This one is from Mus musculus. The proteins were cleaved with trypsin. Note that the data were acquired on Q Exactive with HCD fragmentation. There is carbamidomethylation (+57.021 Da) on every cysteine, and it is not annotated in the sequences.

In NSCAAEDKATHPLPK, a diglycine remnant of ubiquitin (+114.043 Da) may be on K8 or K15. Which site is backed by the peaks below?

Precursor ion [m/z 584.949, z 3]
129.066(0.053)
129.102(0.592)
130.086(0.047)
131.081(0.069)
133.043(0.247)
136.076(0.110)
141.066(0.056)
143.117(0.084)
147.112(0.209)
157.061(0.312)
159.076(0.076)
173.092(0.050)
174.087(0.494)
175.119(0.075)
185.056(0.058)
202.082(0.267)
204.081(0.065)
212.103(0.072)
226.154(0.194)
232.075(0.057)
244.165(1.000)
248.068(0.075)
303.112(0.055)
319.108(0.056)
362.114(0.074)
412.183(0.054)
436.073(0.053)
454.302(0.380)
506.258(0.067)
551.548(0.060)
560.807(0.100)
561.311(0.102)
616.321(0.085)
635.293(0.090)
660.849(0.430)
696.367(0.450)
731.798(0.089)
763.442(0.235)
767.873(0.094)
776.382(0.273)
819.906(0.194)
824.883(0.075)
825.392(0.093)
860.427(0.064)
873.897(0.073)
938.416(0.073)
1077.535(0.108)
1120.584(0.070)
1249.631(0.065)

Site: K8. Peptide: NSCAAEDK(gg)ATHPLPK. It is K8, and not K15, that fits y2+ at 244.165, y4+ at 454.302 and y7+ at 763.442.

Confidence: almost certain
Ion assignments: 244.165: y2+; 129.102: y1-H2O+; 174.087: a2+; 696.367: y12++; 660.849: y11++; 454.302: y4+; 776.382: y13++; 202.082: b2+; 133.043: Imm-C(cam); 763.442: y7+; 147.112: y1+; 226.154: y2-H2O+; 819.906: y14++; 561.311: y9++ iso1; 560.807: y9++; 767.873: y13-NH3++; 616.321: y10-H2O++; 248.068: internal SC; 362.114: b3+; 204.081: internal CA-CO; 185.056: b2-NH3+; 232.075: internal CA; 319.108: internal SCA; 303.112: internal CAA; 173.092: internal AT; 130.086: y1-NH3+